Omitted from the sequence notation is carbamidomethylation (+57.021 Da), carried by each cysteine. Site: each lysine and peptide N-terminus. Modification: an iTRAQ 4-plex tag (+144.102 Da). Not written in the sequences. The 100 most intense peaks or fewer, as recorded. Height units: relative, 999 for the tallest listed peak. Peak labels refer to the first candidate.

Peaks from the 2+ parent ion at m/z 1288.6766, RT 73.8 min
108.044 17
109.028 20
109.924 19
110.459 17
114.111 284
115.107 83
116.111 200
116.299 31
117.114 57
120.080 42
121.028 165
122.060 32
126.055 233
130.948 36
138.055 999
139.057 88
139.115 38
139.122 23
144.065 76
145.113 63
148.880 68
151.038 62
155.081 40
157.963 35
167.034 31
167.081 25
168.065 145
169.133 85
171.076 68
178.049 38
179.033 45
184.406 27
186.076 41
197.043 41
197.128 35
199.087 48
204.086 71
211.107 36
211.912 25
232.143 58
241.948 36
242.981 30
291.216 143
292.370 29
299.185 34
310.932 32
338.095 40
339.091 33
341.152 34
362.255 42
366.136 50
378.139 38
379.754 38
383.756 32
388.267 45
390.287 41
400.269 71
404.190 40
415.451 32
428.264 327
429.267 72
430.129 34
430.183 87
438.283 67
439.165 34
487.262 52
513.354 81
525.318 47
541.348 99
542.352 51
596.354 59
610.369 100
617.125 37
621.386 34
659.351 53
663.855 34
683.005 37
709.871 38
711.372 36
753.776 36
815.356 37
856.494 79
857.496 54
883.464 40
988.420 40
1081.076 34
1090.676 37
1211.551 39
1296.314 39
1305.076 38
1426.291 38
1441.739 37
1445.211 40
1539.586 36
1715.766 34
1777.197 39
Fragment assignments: 291.216: y1 +K; 438.283: y2 +F; 525.318: y3 +S; 596.354: y4 +A; 711.372: y5 +D; 232.143: b1 +S; 428.264: b3 +PV; 541.348: b4 +I; 856.494: b7 +SID; 610.369: b5-H2O; 400.269: a3; 513.354: a4; 120.080: immonium F; 114.111: tag reporter; 115.107: tag reporter; 116.111: tag reporter; 117.114: tag reporter; 429.267: b3 isotope; 542.352: b4 isotope; 857.496: b7 isotope
ID: SPVISIDPPSSTVQQGQDASFK
How sure: very likely
Competing matches: none
Mods: only the fixed ones
Formula: C107[13C]6H182N28[15N]2O38
Error: +0.5 ppm
Intensity explained: 31%
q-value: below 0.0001
Protein: Basement membrane-specific heparan sulfate proteoglycan core protein (HSPG2, P98160)
Residues: 3021-3042
Measured neutral mass: 2575.339 Da

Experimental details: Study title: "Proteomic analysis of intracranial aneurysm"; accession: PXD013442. Sample origin: Homo sapiens. Recorded for this sample: material: brain vessel tissue; groups in itraq mix: control and three intracranial aneurysm subgroups (pooled). The proteins underwent trypsin digestion. Note that the data were acquired on LTQ Orbitrap with HCD fragmentation.